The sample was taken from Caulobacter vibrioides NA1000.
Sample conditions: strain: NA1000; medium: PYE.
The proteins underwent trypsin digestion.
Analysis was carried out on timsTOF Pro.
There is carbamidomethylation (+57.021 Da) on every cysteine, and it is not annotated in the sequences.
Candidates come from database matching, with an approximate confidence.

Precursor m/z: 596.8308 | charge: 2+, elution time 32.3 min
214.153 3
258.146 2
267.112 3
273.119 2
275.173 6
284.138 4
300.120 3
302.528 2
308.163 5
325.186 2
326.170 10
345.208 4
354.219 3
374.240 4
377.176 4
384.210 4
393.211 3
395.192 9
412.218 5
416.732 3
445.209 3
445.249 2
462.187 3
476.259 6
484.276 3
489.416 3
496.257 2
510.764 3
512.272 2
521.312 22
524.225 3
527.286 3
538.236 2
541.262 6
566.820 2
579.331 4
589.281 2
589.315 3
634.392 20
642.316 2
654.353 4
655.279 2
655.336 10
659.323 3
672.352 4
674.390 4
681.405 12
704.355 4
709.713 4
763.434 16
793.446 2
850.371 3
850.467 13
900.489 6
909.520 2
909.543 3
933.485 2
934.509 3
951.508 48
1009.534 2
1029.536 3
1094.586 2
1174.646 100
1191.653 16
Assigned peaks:
* 275.173 = y2 +QK
* 374.240 = y3 +V
* 521.312 = y4 +F
* 634.392 = y5 +I
* 763.434 = y6 +E
* 850.467 = y7 +S
* 951.508 = y8 +T
* 476.259 = y8 2+
* 672.352 = b6
* 258.146 = y2-NH3
* 416.732 = y7-H2O 2+
* 325.186 = b3-H2O
* 326.170 = b3-NH3
* 412.218 = b4-H2O
* 541.262 = b5-H2O
* 654.353 = b6-H2O
* 655.336 = b6-NH3
* 900.489 = b8-H2O
* 1029.536 = b9-NH3
* 214.153 = a2
Rank 1: QITSEIFVQK
Estimated confidence: 99%
Elemental formula: C54H89N13O17
Explained intensity: 43%
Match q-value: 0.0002
Protein match: HATPase superfamily protein (CCNA_01083, A0A0H3C7A1)
Position in protein: 496-505
Precursor neutral mass: 1191.647 Da
Order not shown by the fragments: Q1-I2, Q9-K10